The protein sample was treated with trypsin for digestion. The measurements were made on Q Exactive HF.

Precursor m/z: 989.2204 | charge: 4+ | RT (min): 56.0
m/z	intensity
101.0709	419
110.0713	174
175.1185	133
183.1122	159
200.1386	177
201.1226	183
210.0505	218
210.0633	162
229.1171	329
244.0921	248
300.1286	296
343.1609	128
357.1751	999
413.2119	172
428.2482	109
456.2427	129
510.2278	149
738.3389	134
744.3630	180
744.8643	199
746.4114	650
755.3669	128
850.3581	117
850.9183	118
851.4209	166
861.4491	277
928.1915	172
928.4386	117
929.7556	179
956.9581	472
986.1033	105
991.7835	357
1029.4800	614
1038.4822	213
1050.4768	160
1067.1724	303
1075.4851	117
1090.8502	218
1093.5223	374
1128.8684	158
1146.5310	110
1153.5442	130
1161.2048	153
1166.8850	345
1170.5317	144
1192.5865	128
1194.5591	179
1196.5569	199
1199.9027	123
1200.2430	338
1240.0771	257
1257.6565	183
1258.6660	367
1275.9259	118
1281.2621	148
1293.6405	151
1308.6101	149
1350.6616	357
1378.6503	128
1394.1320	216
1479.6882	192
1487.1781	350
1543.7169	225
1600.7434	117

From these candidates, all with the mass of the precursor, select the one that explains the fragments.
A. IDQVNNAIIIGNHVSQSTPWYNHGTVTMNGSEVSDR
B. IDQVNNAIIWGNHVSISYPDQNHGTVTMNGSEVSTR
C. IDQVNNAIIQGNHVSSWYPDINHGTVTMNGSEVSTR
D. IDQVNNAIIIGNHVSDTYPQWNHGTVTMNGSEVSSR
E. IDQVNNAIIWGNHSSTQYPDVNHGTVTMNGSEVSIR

Best fit: E
The b and y ion matches total 15 for A, 19 for B, 16 for C, 15 for D and 27 for E.

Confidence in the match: 0.90
Assignments:
* 101.0709 = Q immonium
* 110.0713 = H immonium
* 175.1185 = y(1)
* 201.1226 = a(2)
* 229.1171 = b(2)
* 244.0921 = internal DQ
* 300.1286 = internal NNA
* 343.1609 = internal DQV
* 357.1751 = b(3)
* 413.2119 = internal NNAI
* 428.2482 = a(4)
* 456.2427 = b(4)
* 738.3389 = b(7)-17
* 744.3630 = y(14)^2
* 744.8643 = y(14)^2 M+1
* 755.3669 = b(7)
* 850.9183 = y(16)^2
* 851.4209 = b(8)-17
* 929.7556 = y(26)^3
* 956.9581 = y(18)^2
* 991.7835 = y(27)^3
* 1029.4800 = y(28)^3
* 1038.4822 = y(19)^2
* 1067.1724 = y(29)^3
* 1090.8502 = y(30)^3
* 1093.5223 = y(10)
* 1128.8684 = y(31)^3
* 1166.8850 = y(32)^3
* 1192.5865 = y(11)
* 1196.5569 = y(22)^2
* 1199.9027 = y(33)^3
* 1200.2430 = y(33)^3 M+1
* 1240.0771 = y(23)^2
* 1293.6405 = y(12)
* 1308.6101 = y(24)^2
* 1350.6616 = y(13)
* 1394.1320 = y(26)^2
* 1487.1781 = y(27)^2
* 1543.7169 = y(28)^2